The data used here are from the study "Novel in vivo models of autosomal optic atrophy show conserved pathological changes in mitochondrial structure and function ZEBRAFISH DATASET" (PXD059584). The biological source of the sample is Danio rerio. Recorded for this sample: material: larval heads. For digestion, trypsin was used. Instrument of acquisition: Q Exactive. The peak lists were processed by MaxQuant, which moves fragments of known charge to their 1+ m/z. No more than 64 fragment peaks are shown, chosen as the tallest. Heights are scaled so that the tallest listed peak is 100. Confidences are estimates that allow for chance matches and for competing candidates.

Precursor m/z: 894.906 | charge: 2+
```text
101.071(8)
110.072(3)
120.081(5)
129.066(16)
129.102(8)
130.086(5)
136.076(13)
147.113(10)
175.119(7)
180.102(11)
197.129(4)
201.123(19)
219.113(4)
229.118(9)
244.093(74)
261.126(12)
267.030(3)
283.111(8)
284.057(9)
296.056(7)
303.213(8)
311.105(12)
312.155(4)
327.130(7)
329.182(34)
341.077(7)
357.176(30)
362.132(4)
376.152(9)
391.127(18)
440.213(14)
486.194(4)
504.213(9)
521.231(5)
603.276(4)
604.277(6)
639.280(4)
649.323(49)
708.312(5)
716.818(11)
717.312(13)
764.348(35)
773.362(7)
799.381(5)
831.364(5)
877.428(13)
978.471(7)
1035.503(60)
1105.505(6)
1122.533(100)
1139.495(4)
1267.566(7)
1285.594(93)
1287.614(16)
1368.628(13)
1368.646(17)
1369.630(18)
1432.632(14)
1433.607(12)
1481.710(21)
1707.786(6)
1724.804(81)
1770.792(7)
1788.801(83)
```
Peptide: GADIM[+15.9949]YSGTIDC[+57.0215]WRK, 99%
Modifications: oxidation on M5 and carbamidomethylation on C12; Molecular formula: C76H117N21O25S2; Theoretical neutral mass: 1787.7971 Da; Share of listed intensity explained: 74%; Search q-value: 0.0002; From protein: ADP/ATP translocase (slc25a5, Q8JHI0); Protein positions: 246-260; Organism: Danio rerio; Residues the ladder does not order: G1-A2, C12-W13
Explained peaks: 147.11 (y1), 303.21 (y2), 649.32 (y4), 764.35 (y5), 877.43 (y6), 978.47 (y7), 1035.50 (y8), 1122.53 (y9), 1285.59 (y10), 1432.63 (y11), 716.82 (y11^2), 773.36 (y12^2), 129.07 (b2), 244.09 (b3), 357.18 (b4), 504.21 (b5), 129.10 (y1-18), 130.09 (y1-17), 1105.51 (y9-17), 1368.63 (y11-64), 708.31 (y11-17^2), 1481.71 (y12-64), 440.21 (b5-64), 603.28 (b6-64), 101.07 (a2), 329.18 (a4), 1788.80 (p), 201.12 (int DI-28), 229.12 (int DI), 261.13 (int IM[+15.9949]), 283.11 (int M[+15.9949]Y-28), 311.11 (int M[+15.9949]Y), 376.15 (int DIM[+15.9949]), 136.08 (immonium Y), 1369.63 (y11-64 13C)